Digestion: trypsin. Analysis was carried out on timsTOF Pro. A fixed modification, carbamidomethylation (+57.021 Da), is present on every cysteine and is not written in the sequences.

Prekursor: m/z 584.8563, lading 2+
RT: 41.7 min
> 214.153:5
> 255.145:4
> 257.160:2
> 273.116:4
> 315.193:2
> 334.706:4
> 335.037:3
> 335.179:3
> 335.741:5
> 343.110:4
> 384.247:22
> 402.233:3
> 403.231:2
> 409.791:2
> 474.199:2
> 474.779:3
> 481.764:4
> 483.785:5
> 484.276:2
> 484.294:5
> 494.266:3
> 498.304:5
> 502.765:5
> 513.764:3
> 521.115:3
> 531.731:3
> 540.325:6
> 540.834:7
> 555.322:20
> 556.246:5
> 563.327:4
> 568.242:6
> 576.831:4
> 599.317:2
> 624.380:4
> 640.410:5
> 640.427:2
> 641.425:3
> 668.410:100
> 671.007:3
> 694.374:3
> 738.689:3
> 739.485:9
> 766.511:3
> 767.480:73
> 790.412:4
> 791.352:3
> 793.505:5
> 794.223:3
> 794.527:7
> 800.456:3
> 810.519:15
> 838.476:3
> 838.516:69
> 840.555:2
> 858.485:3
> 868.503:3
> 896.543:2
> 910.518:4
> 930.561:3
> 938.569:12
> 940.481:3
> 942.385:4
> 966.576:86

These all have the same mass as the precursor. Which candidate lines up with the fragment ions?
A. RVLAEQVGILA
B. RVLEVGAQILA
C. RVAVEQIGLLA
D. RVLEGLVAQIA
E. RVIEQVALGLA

D, sequence RVLEGLVAQIA.

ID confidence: secure, 99%
Ions assigned: b6 = 668.410, b9 = 966.576, b7 = 767.480, b8 = 838.516, b7^2 = 384.247, b5 = 555.322, a8 = 810.519, a7 = 739.485, b10^2 = 540.325, b9^2 = 483.785, a6 = 640.410, b4 = 498.304, b6^2 = 334.706, y8 = 800.456, b9-H2O^2 = 474.779, y4 = 402.233, y5-NH3 = 484.276